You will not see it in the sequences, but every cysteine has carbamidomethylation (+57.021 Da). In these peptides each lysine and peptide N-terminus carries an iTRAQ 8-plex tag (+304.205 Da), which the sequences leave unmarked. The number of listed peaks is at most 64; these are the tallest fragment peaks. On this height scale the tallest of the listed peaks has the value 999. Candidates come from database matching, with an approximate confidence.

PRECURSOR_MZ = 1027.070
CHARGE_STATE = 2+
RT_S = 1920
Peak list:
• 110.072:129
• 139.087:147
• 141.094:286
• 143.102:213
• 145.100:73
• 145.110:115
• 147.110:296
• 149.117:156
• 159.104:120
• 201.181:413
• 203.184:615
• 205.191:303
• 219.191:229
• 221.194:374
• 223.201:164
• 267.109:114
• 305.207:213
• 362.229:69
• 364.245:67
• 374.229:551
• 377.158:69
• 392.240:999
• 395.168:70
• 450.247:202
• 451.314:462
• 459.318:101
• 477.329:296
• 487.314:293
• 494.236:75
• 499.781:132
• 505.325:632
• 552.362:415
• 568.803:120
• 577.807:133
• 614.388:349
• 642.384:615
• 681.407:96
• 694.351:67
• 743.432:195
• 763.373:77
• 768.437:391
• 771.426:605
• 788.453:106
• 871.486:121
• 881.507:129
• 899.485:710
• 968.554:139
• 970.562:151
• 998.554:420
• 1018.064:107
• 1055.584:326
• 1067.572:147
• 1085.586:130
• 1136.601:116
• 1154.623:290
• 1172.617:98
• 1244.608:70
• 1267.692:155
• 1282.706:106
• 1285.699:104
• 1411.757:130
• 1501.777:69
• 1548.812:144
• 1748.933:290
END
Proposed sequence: SIHEQVSSISETK
Chance of being right: 99%
Elemental formula: C74[13C]14H149N23[15N]2O30
Precursor neutral mass: 2052.125 Da
Fragment ions: 110.072: imm H | 267.109: internal HE | 364.245: a1 | 377.158: internal HEQ-H2O | 392.240: b1 | 395.168: internal HEQ | 451.314: y1 | 477.329: a2 | 487.314: b2-H2O | 494.236: internal HEQV | 499.781: b6++ | 505.325: b2 | 552.362: y2 | 577.807: b8-H2O++ | 614.388: a3 | 642.384: b3 | 681.407: y3 | 743.432: a4 | 768.437: y4 | 771.426: b4 | 871.486: a5 | 899.485: b5 | 968.554: y6 | 970.562: a6 | 998.554: b6 | 1018.064: p-H2O++ | 1055.584: y7 | 1067.572: b7-H2O | 1085.586: b7 | 1172.617: b8 | 1267.692: b9-H2O | 1282.706: y9 | 1285.699: b9 | 1411.757: y10 | 1501.777: b11 | 1548.812: y11

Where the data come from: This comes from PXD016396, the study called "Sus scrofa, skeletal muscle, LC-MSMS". Derived from Sus scrofa domesticus. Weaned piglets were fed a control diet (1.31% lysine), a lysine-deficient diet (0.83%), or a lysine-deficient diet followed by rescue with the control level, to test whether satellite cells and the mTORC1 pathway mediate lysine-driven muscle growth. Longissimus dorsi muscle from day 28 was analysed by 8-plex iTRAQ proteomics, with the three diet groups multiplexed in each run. Sample conditions: run type: fraction series; strain: Duroc x Landrace x Large White crossbred; material: longissimus dorsi skeletal muscle; multiplexed diets: control (1.31% lysine), lysine deficiency (0.83% lysine), lysine rescue, pooled reference; fraction: 12. The proteins had been digested by trypsin. Setup: Orbitrap Fusion, HCD.